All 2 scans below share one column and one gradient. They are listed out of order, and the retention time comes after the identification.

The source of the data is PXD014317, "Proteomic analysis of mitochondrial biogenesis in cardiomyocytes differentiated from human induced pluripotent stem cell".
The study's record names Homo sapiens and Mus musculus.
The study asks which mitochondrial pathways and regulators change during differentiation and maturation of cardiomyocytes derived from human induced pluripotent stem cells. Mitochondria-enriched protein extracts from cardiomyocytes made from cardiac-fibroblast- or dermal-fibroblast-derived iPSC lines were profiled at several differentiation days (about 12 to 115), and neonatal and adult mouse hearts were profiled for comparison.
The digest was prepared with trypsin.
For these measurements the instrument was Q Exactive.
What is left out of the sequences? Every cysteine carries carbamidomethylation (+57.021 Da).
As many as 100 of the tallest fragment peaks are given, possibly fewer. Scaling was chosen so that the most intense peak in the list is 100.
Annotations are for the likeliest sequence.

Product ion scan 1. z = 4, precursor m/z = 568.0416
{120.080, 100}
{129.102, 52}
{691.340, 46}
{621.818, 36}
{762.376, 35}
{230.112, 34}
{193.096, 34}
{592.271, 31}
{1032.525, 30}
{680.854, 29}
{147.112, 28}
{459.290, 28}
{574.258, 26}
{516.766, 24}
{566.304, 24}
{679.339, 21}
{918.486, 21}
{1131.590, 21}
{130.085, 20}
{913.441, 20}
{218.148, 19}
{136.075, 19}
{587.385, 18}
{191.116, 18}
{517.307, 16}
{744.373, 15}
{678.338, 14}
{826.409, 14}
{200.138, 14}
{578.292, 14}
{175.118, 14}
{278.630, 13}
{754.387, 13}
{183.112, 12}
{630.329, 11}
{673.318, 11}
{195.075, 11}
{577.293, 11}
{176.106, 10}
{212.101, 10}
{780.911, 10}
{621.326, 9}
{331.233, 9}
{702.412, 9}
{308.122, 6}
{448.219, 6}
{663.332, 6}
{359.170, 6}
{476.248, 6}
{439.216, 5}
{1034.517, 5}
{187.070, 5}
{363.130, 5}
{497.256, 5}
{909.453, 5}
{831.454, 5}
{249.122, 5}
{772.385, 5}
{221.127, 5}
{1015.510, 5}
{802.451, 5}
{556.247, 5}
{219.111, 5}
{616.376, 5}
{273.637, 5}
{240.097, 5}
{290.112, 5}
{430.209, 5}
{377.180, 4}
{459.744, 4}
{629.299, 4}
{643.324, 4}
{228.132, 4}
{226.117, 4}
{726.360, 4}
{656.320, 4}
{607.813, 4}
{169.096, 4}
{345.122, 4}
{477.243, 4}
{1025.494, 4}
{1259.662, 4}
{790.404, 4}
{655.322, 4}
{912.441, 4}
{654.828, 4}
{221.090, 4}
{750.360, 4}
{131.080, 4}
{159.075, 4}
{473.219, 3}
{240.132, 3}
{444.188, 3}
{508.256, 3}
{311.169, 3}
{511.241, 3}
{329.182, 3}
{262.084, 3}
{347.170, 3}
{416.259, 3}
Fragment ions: {"imm F": 120.08, "y1-H2O": 129.10, "y1-NH3": 130.09, "y1": 147.11, "internal AF-CO": 191.12, "y2-H2O": 200.14, "internal TQ-H2O": 212.10, "y2": 218.15, "internal AF": 219.11, "internal FT-CO": 221.13, "internal QV": 228.13, "internal TQ": 230.11, "internal FT": 249.12, "internal TC": 262.08, "internal TQV-H2O": 311.17, "internal TQV": 329.18, "y3": 331.23, "internal TCT-H2O": 345.12, "internal FTQ-H2O": 359.17, "internal TCT": 363.13, "internal FTQ": 377.18, "internal AFTQ": 448.22, "y5": 459.29, "y9²⁺": 459.74, "b4-H2O": 473.22, "internal FTQV": 476.25, "y10-NH3²⁺": 508.26, "y10²⁺": 516.77, "y11²⁺": 566.30, "b5-H2O": 574.26, "y6": 587.39, "b5": 592.27, "y12-H2O²⁺": 621.33, "y12-NH3²⁺": 621.82, "y12²⁺": 630.33, "y13²⁺": 680.85, "b6": 691.34, "y7": 702.41, "b7-H2O": 744.37, "y14²⁺": 754.39, "b7": 762.38, "y8": 831.45, "b8": 909.45, "y9": 918.49, "y10-NH3": 1015.51, "y10": 1032.53, "y11": 1131.59, "y12": 1259.66}
Putative peptide: KTCTTVAFTQVNSEDKGALAK
Match confidence: high
Probable co-eluting peptide: GYSFTTTAER (2+), giving y1 175.12, b2 221.09, b3 308.12, y5 577.29, y6 678.34, y8 912.44
RT: 78.1 min

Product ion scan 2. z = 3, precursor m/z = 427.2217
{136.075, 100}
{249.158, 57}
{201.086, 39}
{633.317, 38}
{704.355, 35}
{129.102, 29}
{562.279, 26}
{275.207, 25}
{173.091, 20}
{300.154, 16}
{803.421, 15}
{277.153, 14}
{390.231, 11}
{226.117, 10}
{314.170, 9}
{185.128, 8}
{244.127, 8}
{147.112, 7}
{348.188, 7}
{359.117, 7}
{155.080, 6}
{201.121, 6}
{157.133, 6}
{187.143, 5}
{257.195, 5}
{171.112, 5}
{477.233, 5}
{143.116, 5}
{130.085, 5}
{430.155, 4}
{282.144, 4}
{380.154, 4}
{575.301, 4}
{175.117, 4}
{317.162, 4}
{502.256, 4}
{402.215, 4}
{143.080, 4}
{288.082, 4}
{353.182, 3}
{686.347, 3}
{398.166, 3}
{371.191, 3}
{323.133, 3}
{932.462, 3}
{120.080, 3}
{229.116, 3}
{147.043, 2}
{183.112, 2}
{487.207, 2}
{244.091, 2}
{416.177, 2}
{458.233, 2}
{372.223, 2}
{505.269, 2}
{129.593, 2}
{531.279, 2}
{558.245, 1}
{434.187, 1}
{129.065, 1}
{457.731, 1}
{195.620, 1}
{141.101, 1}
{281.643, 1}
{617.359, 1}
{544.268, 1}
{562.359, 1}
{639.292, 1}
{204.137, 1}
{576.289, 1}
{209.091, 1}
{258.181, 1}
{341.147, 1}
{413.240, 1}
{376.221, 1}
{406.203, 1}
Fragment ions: {"internal AG": 129.07, "y1-H2O": 129.10, "y2-NH3²⁺": 129.59, "y1-NH3": 130.09, "imm Y": 136.08, "internal AA": 143.08, "internal VA-CO": 143.12, "y1": 147.11, "internal LA-CO": 157.13, "internal VA": 171.11, "internal AE-CO": 173.09, "internal LA": 185.13, "y3²⁺": 195.62, "internal AE": 201.09, "internal EV-CO": 201.12, "internal EV": 229.12, "internal AGD": 244.09, "y4-H2O²⁺": 244.13, "a2": 249.16, "y2-H2O": 257.20, "y2-NH3": 258.18, "y2": 275.21, "b2": 277.15, "y5²⁺": 281.64, "internal AEV-H2O": 282.14, "internal GDD": 288.08, "internal AEV": 300.15, "internal LAE": 314.17, "y6²⁺": 317.16, "b3": 348.19, "internal AGDD": 359.12, "internal AEVA": 371.19, "y3-H2O": 372.22, "y3": 390.23, "y8²⁺": 402.22, "internal LAEV": 413.24, "internal GDDK": 416.18, "y9-H2O²⁺": 457.73, "b4": 477.23, "y10²⁺": 502.26, "y5-H2O": 544.27, "y5": 562.28, "y6": 633.32, "y7-H2O": 686.35, "y7": 704.36, "y8": 803.42, "y9": 932.46}
Putative peptide: YLAEVAAGDDKK
Match confidence: high
RT: 47.4 min